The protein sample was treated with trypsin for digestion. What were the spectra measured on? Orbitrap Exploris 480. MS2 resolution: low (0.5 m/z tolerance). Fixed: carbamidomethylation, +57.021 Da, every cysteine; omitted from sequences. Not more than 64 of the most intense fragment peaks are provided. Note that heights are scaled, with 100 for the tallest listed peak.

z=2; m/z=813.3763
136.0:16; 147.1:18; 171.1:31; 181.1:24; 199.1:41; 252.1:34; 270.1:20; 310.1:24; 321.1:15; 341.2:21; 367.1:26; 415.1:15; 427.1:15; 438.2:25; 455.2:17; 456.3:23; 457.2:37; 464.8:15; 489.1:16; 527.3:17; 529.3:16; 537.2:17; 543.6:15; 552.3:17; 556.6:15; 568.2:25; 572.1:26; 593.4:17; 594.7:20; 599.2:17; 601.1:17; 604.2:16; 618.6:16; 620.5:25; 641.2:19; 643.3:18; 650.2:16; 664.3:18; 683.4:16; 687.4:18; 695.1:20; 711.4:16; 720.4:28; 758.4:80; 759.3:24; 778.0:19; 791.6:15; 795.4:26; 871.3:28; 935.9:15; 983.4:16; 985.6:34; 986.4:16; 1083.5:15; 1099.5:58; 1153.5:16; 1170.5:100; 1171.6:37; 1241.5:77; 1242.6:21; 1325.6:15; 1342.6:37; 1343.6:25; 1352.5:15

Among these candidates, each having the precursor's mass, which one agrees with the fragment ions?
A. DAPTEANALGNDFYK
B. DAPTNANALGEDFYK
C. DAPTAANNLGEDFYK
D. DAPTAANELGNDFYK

C
The b and y ion matches total 8 for A, 9 for B, 15 for C and 13 for D.

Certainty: near certain, 99%
Peak identities:
m/z 147.1: y1
m/z 310.1: y2
m/z 457.2: y3
m/z 572.1: y4
m/z 758.4: y6
m/z 871.3: y7
m/z 985.6: y8
m/z 1099.5: y9
m/z 1170.5: y10
m/z 1241.5: y11
m/z 1342.6: y12
m/z 720.4: y13++
m/z 456.3: b5
m/z 527.3: b6
m/z 641.2: b7
m/z 1153.5: y10-NH3
m/z 1325.6: y12-NH3
m/z 367.1: b4-H2O
m/z 438.2: b5-H2O
m/z 136.0: imm Y
m/z 759.3: y6 13C
m/z 986.4: y8 13C
m/z 1171.6: y10 13C
m/z 1242.6: y11 13C
m/z 1343.6: y12 13C